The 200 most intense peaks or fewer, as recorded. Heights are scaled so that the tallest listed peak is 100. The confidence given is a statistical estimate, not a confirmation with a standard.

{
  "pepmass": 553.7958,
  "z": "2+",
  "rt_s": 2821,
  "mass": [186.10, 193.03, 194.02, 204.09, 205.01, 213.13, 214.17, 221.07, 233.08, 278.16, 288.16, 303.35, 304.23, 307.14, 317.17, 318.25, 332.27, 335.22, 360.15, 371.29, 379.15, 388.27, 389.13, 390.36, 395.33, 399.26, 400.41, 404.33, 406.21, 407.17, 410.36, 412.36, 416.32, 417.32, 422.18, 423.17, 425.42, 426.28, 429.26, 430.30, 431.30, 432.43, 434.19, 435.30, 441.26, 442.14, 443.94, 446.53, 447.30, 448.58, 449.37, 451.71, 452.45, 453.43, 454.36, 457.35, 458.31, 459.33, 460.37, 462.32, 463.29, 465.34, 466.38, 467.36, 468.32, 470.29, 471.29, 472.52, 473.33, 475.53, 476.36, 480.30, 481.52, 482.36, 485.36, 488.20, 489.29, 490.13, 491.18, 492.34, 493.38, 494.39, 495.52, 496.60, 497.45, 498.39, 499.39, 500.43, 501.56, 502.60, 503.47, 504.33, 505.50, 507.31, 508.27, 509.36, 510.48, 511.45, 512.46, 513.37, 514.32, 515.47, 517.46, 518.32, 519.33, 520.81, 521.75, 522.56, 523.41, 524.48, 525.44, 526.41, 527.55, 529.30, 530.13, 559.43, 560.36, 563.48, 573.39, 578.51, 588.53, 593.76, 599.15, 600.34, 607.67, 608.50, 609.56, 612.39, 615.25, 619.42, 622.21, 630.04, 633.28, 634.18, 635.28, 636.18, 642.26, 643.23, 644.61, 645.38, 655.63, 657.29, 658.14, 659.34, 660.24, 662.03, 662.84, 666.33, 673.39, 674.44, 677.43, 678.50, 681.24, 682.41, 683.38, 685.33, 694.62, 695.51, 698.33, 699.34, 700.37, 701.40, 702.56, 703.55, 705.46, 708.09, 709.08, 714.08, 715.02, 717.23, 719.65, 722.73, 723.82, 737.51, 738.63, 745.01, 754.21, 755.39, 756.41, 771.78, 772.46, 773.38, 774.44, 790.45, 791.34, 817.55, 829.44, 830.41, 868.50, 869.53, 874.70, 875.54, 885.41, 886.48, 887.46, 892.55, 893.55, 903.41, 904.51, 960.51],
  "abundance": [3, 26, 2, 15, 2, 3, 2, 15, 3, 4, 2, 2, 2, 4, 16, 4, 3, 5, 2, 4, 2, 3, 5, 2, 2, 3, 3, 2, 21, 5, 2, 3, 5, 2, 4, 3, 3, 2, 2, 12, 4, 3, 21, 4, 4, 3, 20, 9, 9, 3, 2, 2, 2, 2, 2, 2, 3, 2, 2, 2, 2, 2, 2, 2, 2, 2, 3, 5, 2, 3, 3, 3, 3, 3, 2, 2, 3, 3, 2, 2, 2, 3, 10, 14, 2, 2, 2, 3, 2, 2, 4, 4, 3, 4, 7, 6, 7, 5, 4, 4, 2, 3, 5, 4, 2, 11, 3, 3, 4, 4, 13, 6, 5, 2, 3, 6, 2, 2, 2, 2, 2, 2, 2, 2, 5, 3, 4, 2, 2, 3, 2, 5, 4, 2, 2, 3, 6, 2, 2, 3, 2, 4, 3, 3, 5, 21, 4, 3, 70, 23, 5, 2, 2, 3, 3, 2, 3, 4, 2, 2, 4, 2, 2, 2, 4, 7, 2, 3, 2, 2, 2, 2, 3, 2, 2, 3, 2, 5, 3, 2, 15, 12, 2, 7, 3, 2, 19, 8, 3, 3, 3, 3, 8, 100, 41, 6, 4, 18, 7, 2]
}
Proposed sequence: GYGGVNELLGK, probability 0.99
Monoisotopic mass: 1105.5768 Da | Mass error: +0.2 ppm | Intensity explained: 47% | Bond coverage: 9 of 10 | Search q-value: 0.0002 | Protein match: Cytoskeleton-associated protein CAP5.5 (TCDM_05540, V5DES7) | Taxon: Trypanosoma cruzi
Identified fragments: 204.09 = y(2), 317.17 = y(3), 430.30 = y(4), 673.39 = y(6), 772.46 = y(7), 829.44 = y(8), 886.48 = y(9), 443.94 = y(9)(2+), 525.44 = y(10)(2+), 221.07 = b(2), 278.16 = b(3), 434.19 = b(5), 790.45 = b(8), 903.41 = b(9), 960.51 = b(10), 868.50 = y(9)-H2O, 660.24 = b(7)-NH3, 885.41 = b(9)-H2O, 193.03 = a(2), 307.14 = a(4), 406.21 = a(5) or y(8)-H2O(2+), 431.30 = y(4) iso1, 435.30 = b(5) iso1, 674.44 = y(6) iso1, 791.34 = b(8) iso1, 830.41 = y(8) iso1, 887.46 = y(9) iso1, 904.51 = b(9) iso1

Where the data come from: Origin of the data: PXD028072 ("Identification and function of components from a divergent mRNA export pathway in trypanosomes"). The origin of the sample is Trypanosoma cruzi Dm28c. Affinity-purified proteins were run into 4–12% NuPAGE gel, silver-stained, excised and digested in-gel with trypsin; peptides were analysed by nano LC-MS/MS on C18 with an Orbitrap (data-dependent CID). The sample: strain: Dm28c; genotype: wild type. Cleaved with trypsin. The instrument in this experiment was LTQ Orbitrap XL ETD. Expect fragment mass errors of up to 0.5 m/z.